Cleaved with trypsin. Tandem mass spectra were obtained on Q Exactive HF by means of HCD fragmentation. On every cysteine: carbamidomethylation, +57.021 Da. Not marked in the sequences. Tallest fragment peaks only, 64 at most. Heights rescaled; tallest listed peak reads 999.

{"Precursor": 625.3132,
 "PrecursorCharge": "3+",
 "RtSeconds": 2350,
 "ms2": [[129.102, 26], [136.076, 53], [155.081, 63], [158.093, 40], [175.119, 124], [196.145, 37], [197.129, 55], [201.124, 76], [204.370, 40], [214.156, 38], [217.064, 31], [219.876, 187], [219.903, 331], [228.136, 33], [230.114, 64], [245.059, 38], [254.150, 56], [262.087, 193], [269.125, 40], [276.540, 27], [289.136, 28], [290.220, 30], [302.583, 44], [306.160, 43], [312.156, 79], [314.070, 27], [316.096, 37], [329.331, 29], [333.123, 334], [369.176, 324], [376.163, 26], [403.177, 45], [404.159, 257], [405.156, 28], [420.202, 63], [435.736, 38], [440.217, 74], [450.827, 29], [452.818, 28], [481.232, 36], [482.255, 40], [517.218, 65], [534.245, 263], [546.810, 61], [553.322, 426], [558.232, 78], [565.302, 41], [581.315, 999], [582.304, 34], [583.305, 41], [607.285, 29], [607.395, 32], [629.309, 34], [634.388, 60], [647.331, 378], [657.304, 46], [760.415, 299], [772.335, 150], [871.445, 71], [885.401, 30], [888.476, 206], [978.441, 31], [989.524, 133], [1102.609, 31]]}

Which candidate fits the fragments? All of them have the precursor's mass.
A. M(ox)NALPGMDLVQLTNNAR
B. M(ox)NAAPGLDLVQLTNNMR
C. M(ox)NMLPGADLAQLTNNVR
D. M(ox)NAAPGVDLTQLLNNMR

Option D. For the b and y ions, the match counts are 3 for A, 8 for B, 2 for C and 15 for D.

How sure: near certain, 99%
Fragment annotation:
m/z 155.081: int. PG
m/z 158.093: y1-NH3
m/z 175.119: y1
m/z 228.136: int. LN
m/z 230.114: int. TQ
m/z 245.059: b2-NH3
m/z 254.150: int. PGV
m/z 262.087: b2
m/z 269.125: b3-CH4SO
m/z 289.136: y2-NH3
m/z 306.160: y2
m/z 316.096: b3-NH3
m/z 333.123: b3
m/z 369.176: int. PGVD
m/z 376.163: a4
m/z 403.177: y3-NH3
m/z 404.159: b4
m/z 420.202: y3
m/z 517.218: y4-NH3
m/z 534.245: y4
m/z 558.232: b6
m/z 629.309: a7
m/z 647.331: y5
m/z 657.304: b7
m/z 760.415: y6
m/z 772.335: b8
m/z 871.445: y7-NH3
m/z 888.476: y7
m/z 989.524: y8
m/z 1102.609: y9